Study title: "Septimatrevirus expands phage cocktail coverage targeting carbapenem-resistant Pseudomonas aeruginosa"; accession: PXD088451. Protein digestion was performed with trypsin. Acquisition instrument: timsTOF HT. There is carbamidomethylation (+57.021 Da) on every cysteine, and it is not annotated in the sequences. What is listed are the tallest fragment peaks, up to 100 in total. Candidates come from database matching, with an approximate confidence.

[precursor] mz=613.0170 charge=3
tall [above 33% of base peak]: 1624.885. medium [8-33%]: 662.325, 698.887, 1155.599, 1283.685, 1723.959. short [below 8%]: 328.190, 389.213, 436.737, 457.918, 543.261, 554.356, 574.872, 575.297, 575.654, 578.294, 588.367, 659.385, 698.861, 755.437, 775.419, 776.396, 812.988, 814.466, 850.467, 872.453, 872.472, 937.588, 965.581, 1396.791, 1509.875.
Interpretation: IVDILKPWPISWVDR
Assignment confidence: very strong, 99%
Mods: none
Formula: C89H137N21O21
Matched intensity: 88%
Bond coverage: 11 of 14
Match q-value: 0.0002
Peak identities:
y13	1624.885
y14	1723.959
y5	662.325
y10	1283.685
y9	1155.599
y11²⁺	698.887
y12	1509.875
y11	1396.791
y12²⁺	755.437
y6	775.419
b3	328.190
y4	575.297
y7	872.453
y9²⁺	578.294
b5	554.356
y7²⁺	436.737
b8	965.581
b10²⁺	588.367
a8	937.588
y3	389.213